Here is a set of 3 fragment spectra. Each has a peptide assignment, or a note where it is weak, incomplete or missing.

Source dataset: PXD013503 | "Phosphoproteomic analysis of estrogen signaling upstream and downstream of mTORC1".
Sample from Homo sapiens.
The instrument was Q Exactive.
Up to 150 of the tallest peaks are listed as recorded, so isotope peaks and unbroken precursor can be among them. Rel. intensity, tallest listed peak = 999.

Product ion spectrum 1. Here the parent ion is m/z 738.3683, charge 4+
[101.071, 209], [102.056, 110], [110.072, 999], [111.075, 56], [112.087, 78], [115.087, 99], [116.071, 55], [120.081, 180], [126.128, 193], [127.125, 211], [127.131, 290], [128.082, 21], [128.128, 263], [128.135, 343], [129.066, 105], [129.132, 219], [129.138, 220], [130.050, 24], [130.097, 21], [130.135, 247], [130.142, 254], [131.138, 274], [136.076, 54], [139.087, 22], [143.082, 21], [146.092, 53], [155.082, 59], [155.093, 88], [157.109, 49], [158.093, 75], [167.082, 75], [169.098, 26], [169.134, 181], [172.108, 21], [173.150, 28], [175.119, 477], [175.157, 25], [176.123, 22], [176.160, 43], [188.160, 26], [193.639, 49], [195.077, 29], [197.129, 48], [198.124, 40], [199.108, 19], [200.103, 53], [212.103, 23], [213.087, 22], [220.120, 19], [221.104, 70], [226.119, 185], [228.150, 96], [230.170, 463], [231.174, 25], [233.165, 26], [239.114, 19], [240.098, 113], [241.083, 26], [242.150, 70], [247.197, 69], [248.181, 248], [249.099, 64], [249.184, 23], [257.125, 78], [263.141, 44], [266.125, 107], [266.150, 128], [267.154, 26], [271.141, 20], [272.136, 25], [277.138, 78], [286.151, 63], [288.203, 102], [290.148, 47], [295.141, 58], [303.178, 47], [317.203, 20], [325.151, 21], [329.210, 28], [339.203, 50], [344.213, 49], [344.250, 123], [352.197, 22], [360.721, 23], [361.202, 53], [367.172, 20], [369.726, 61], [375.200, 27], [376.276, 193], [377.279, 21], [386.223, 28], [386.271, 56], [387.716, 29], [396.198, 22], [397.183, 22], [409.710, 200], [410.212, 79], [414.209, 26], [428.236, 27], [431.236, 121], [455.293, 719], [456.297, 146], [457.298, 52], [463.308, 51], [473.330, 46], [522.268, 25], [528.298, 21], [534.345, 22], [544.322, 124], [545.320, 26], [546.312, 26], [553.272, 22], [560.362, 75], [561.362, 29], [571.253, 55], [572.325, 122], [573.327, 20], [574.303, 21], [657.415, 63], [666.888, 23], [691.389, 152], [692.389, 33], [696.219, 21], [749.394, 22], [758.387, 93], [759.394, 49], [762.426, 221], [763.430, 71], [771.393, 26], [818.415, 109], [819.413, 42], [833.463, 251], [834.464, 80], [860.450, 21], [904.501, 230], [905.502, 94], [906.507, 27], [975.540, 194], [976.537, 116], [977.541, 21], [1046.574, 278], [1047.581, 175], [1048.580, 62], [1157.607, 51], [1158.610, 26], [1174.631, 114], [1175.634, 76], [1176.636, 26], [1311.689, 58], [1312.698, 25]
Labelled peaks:
y1 175.119
y2 303.178
y3 431.236
y4 544.322
y5 691.389
y6 762.426
y7 833.463
y8 904.501
y9 975.540
y10 1046.574
y11 1174.631
y12 1311.689
b1 386.271
b1++ 193.639
b2 553.272
b2++ 277.138
b4 749.394
b4++ 375.200
b7++ 571.253
y1-H2O 157.109
y1-NH3 158.093
y2-NH3 286.151
y3-NH3 414.209
y11-NH3 1157.607
b2-H3PO4 455.293
b2-H3PO4++ 228.150
b5-H3PO4 818.415
b5-H3PO4++ 409.710
b7-H3PO4++ 522.268
int. AA-CO 115.087
int. AA 143.082
int. PV-CO 169.134
int. QA-CO 172.108
int. PV 197.129
int. PQ-CO 198.124
int. QA 200.103
int. PQ 226.119
int. QL 242.150
int. QQ 257.125
int. QH 266.125
int. QAA 271.141
int. AAF 290.148
int. PQL 339.203
imm(Q) 101.071
imm(H) 110.072
imm(R-NH3) 112.087
imm(F) 120.081
whole tag 230.170
reporter 126.128
reporter 127.125
reporter 127.131
reporter 128.128
reporter 128.135
reporter 129.132
reporter 129.138
reporter 130.135
reporter 130.142
reporter 131.138
imm(H) isotope 111.075
y1 isotope 176.123
whole tag isotope 231.174
b5-H3PO4++ isotope 410.212
b2-H3PO4 isotope 456.297
b2-H3PO4 2nd isotope 457.298
y4 isotope 545.320
y5 isotope 692.389
y6 isotope 763.430
b5-H3PO4 isotope 819.413
y7 isotope 834.464
y8 isotope 905.502
y8 2nd isotope 906.507
y9 isotope 976.537
y9 2nd isotope 977.541
y10 isotope 1047.581
y10 2nd isotope 1048.580
y11-NH3 isotope 1158.610
y11 isotope 1175.634
y11 2nd isotope 1176.636
y12 isotope 1312.698
Sequence: [TMT6plex]-RS[Phospho]PVS[Phospho]PQLQQQHQAAAAAFLQQR via the M+1 peak (prob. 98%)
Calculated mass: 2948.4374 Da
Matched intensity: 76%
Bonds covered: 16 of 22
Residues whose order the peaks leave open: P3-V4, S5-Q7, L8-Q11

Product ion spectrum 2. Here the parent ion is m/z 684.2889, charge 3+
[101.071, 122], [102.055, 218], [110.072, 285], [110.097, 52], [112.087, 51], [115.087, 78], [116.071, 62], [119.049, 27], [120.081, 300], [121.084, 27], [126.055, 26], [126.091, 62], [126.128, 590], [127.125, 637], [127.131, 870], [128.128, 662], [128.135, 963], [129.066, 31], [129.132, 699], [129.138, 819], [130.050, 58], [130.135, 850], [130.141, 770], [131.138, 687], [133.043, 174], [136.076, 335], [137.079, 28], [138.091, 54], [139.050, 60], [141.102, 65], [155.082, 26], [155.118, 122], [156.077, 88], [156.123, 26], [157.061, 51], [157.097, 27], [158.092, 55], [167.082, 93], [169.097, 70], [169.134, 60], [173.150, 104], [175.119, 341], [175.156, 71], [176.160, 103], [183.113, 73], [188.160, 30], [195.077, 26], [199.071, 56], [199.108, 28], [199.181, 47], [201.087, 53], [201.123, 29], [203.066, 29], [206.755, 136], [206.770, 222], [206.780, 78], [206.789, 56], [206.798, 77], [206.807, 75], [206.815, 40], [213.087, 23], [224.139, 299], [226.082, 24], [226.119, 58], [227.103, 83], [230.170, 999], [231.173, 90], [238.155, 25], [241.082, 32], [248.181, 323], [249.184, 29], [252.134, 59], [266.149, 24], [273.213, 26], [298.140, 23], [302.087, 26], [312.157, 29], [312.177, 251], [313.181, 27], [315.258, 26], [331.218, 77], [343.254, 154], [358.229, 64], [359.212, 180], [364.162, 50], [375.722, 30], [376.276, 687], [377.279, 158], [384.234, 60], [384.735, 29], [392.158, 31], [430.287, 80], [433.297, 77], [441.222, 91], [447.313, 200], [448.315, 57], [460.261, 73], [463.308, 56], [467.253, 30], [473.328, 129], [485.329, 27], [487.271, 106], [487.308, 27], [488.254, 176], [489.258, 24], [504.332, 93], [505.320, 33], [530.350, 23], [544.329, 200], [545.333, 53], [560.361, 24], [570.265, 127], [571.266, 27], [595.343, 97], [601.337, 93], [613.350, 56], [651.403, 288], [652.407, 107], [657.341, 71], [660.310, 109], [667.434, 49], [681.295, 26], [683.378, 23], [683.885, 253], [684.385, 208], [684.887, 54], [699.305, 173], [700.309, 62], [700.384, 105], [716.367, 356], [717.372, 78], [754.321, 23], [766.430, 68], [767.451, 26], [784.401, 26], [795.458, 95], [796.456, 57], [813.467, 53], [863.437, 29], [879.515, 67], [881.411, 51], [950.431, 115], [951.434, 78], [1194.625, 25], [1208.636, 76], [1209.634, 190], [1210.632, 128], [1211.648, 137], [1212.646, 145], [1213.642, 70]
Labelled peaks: -
Sequence: not identified

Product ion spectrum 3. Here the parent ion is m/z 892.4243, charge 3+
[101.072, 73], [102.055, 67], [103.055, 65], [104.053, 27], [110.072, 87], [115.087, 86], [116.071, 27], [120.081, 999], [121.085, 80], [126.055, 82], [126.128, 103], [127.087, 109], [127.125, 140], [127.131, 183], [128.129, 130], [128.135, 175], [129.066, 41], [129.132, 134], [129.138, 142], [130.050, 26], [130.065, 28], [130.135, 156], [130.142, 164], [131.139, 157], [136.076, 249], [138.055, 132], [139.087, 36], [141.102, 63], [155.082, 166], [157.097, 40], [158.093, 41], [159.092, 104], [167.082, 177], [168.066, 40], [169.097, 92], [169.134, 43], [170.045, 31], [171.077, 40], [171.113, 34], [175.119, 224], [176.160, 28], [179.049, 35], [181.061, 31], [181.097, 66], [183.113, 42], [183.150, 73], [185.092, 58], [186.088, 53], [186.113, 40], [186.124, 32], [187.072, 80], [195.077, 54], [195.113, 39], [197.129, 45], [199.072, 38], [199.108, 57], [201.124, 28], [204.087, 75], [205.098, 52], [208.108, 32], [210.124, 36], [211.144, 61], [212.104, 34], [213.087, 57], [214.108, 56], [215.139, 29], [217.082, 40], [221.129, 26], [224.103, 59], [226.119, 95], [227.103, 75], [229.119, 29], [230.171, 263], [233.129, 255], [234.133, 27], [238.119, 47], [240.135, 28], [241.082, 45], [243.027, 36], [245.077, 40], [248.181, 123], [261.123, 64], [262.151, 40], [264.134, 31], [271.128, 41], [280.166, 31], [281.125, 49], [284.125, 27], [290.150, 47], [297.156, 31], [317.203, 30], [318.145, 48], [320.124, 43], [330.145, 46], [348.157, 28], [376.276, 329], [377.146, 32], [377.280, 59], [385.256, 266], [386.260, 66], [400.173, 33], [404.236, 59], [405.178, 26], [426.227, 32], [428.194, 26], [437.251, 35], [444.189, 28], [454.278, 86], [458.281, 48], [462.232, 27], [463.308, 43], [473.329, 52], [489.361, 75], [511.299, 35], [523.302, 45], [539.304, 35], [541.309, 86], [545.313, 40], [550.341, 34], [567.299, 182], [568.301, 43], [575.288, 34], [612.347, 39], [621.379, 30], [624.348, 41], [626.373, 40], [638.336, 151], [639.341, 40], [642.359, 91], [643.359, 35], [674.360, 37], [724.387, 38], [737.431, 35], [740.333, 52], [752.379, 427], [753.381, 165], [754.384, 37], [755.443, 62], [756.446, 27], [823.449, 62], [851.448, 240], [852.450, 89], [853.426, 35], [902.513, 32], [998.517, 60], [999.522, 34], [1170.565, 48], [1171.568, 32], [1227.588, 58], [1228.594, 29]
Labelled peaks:
y1 175.119
y3 385.256
y6 740.333
y7 853.426
b1 317.203
b2 404.236
b3 567.299
b4 638.336
b5 752.379
b6 851.448
b7 998.517
b9 1170.565
b10 1227.588
y1-NH3 158.093
y4-H3PO4 454.278
y5-H3PO4 541.309
y6-H3PO4 642.359
y7-H3PO4 755.443
y8-H3PO4 902.513
a3 539.304
a5 724.387
a6 823.449
int. GP-CO 127.087
int. GP 155.082
int. PI-CO 183.150
int. AN 186.088
int. LT-H2O 197.129
int. FG 205.098
int. PI 211.144
int. LT 215.139
int. PY-CO 233.129
int. PY 261.123
int. GPY 318.145
int. FGD 320.124
int. PYS-H2O 330.145
int. PYS 348.157
int. FGDG 377.146
int. GPYS 405.178
imm(F) 120.081
imm(Y) 136.076
whole tag 230.171
reporter 126.128
reporter 127.125
reporter 127.131
reporter 128.129
reporter 128.135
reporter 129.132
reporter 129.138
reporter 130.135
reporter 130.142
reporter 131.139
imm(F) isotope 121.085
int. PY-CO isotope 234.133
y3 isotope 386.260
b3 isotope 568.301
b4 isotope 639.341
y6-H3PO4 isotope 643.359
b5 isotope 753.381
b5 2nd isotope 754.384
y7-H3PO4 isotope 756.446
b6 isotope 852.450
b7 isotope 999.522
b9 isotope 1171.568
b10 isotope 1228.594
Sequence: [TMT6plex]-SSYANVFGDGPYSTFLTSS[Phospho]PIR (prob. 95%)
Calculated mass: 2674.2519 Da
Matched intensity: 62%
Bonds covered: 13 of 21
Residues whose order the peaks leave open: G8-D9, P11-F15, T17-S19, P20-I21